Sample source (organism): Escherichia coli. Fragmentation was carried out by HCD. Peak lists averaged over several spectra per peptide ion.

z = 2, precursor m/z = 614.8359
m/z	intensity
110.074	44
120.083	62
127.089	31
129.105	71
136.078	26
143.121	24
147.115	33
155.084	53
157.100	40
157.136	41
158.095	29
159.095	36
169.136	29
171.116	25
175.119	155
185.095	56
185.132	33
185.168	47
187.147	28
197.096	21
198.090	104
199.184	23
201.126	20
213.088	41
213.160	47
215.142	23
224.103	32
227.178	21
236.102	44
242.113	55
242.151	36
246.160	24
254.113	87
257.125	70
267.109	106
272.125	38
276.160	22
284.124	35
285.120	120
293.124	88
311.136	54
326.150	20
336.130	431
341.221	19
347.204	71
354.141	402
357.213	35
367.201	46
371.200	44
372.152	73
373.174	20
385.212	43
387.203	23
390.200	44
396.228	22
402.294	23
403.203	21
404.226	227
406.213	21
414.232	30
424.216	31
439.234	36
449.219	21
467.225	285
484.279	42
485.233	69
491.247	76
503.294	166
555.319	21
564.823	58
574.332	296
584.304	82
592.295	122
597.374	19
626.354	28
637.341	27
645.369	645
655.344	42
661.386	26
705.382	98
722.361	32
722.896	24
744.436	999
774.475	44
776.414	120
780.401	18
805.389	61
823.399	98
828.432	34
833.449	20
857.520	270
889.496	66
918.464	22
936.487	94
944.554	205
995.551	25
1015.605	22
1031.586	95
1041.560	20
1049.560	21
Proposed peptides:
#1 [Carbamyl]-GPSSIVAAVGTAR (prob. 99%)
Mods: carbamylation on the N-terminus | Molecular formula: C51H89N17O18 | Share of listed intensity explained: 65%
Peak identities: 129.105 [int. VG-CO]; 143.121 [int. VA-CO]; 157.100 [int. VG]; 158.095 [y1-NH3]; 171.116 [int. VA]; 175.119 [y1]; 185.095 [int. PS]; 185.168 [int. IV-CO]; 198.090 [b2]; 201.126 [int. SI]; 213.160 [int. IV]; 242.151 [int. VAA]; 246.160 [y2]; 254.113 [int. PSS-H2O]; 257.125 [a3]; 267.109 [b3-H2O]; 272.125 [int. PSS]; 285.120 [b3]; 341.221 [int. VAAV]; 347.204 [y3]; 354.141 [b4-H2O]; 372.152 [b4]; 385.212 [int. PSSI]; 387.203 [y4-NH3]; 404.226 [y4]; 467.225 [b5-H2O]; 484.279 [int. PSSIV]; 485.233 [b5]; 503.294 [y5]; 555.319 [int. PSSIVA]; 564.823 [y12^2]; 574.332 [y6]; 584.304 [b6]; 645.369 [y7]; 655.344 [b7]; 744.436 [y8]; 857.520 [y9]; 944.554 [y10]; 1031.586 [y11]